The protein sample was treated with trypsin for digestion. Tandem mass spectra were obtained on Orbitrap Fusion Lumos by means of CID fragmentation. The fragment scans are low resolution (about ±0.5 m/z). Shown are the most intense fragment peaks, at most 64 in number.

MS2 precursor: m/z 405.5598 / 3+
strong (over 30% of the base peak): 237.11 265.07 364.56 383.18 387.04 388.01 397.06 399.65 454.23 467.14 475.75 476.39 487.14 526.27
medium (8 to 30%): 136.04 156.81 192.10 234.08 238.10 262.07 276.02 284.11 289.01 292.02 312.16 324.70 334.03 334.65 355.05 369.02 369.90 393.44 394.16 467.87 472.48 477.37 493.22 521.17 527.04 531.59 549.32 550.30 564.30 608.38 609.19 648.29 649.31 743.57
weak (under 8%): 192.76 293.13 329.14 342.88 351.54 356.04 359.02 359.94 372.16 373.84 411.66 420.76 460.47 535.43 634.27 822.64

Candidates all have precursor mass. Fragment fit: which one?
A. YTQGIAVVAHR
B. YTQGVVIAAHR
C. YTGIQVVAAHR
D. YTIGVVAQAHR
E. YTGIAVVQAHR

B; YTQGVVIAAHR.

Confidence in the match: secure, 99%
Annotated peaks:
| m/z | ion |
|---|---|
| 136.04 | imm Y |
| 156.81 | y(2) 2+ |
| 192.10 | y(3) 2+ |
| 237.11 | a(2) |
| 265.07 | b(2) |
| 284.11 | y(5) 2+ |
| 312.16 | y(2) |
| 324.70 | b(6) 2+ |
| 334.03 | y(6) 2+ |
| 372.16 | b(7)-H2O 2+ |
| 383.18 | y(3) |
| 399.65 | parent-H2O 3+ |
| 411.66 | y(8) 2+ |
| 454.23 | y(4) |
| 475.75 | y(9) 2+ |
| 526.27 | y(10) 2+ |
| 549.32 | b(5) |
| 648.29 | b(6) |